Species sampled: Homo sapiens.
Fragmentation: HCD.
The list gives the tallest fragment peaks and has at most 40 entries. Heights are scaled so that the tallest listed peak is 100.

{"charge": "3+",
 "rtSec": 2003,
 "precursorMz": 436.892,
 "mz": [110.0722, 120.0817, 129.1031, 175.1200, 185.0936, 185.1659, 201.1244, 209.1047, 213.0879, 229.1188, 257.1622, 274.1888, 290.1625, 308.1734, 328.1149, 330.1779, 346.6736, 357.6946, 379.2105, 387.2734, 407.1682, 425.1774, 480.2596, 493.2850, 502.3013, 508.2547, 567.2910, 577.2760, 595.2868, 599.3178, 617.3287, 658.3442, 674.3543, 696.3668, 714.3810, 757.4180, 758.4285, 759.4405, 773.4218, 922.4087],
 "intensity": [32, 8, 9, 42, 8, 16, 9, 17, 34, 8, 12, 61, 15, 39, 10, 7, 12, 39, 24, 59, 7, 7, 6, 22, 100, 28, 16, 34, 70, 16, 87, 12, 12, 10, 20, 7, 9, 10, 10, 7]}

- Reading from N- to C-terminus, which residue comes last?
  Arginine, written R.

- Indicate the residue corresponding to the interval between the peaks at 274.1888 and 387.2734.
  The peaks are 113.0846 apart, matching leucine or isoleucine (L/I) with residue mass 113.0841.

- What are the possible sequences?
  1. GLHAESPDDLVR - confident, 99%

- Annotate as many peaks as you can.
  502.3013: y4
617.3287: y5
595.2868: b6
274.1888: y2
387.2734: y3
175.1200: y1
308.1734: b3
357.6946: y6++
577.2760: b6-H2O
213.0879: internal PD
110.0722: imm H
508.2547: b5
379.2105: b4
714.3810: y6
209.1047: internal HA
599.3178: y5-H2O
567.2910: a6
290.1625: b3-H2O
257.1622: y2-NH3
346.6736: b7++
328.1149: internal PDD
696.3668: y6-H2O
201.1244: internal DL-CO
229.1188: internal DL
185.0936: internal SP
425.1774: internal HAES
480.2596: a5